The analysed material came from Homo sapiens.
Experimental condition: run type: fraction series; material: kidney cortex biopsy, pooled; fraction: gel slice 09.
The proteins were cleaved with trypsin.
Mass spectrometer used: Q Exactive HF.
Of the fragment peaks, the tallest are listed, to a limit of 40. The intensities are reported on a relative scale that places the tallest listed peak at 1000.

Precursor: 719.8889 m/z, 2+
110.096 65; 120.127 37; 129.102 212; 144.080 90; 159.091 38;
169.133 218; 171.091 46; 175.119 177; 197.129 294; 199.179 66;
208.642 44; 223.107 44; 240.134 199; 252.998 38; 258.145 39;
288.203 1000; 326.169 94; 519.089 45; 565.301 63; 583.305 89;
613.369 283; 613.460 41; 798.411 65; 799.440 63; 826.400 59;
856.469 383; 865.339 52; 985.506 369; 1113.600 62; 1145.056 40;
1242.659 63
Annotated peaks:
| m/z | ion |
|---|---|
| 175.119 | y(1) +R |
| 288.203 | y(2) +I |
| 613.369 | y(5) +PLD |
| 799.440 | y(6) +W |
| 856.469 | y(7) +G |
| 985.506 | y(8) +E |
| 1113.600 | y(9) +K |
| 1242.659 | y(10) +E |
| 197.129 | b(2) +[Delta:H(2)C(2)]-VA |
| 326.169 | b(3) +E |
| 583.305 | b(5) +KE |
| 826.400 | b(7) +GW |
| 565.301 | b(5)-H2O |
| 169.133 | a(2) |
| 798.411 | a(7) |
| 240.134 | internal EK-H2O |
| 258.145 | internal EK |
| 159.091 | imm. W |
Candidate: [Delta:H(2)C(2)]-VAEKEGWPLDIR (confidence 85%)
Modifications: an acetaldehyde adduct on the N-terminus
Calculated mass: 1437.7616 Da
Share of listed intensity explained: 81%
Source protein: Aconitate hydratase, mitochondrial (ACO2, Q99798)
Residues: 367-378
Organism: Homo sapiens
Measured neutral mass: 1437.763 Da